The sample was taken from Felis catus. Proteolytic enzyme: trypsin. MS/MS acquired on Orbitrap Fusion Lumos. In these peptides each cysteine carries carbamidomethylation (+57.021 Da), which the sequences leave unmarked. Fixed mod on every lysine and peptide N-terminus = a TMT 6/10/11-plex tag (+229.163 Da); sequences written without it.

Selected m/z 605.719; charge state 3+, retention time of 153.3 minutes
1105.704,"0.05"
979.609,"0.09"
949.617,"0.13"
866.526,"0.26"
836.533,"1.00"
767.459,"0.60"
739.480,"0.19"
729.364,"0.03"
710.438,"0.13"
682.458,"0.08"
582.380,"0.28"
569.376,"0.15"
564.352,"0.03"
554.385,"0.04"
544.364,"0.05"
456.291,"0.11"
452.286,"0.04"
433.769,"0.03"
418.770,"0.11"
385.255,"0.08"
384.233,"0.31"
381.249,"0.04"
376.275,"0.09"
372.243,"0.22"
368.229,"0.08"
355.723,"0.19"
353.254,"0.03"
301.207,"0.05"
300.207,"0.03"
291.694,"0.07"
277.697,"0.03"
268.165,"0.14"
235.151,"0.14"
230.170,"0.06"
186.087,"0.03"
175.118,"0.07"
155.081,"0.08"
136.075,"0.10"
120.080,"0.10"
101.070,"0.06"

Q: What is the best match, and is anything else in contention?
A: AAPLQGVLPGLLAPLR [99%]

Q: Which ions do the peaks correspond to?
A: 101.070 = imm Q | 155.081 = int. PG | 175.118 = y1 | 186.087 = int. QG | 230.170 = whole tag | 268.165 = int. LPG | 301.207 = b1 | 368.229 = y3-17 | 372.243 = b2 | 381.249 = int. LPGL | 385.255 = y3 | 418.770 = y8^2 | 452.286 = int. PGLLA | 456.291 = y4 | 554.385 = a4 | 569.376 = y5 | 582.380 = b4 | 682.458 = y6 | 710.438 = b5 | 739.480 = y7 | 767.459 = b6 | 836.533 = y8 | 866.526 = b7 | 949.617 = y9 | 979.609 = b8 | 1105.704 = y11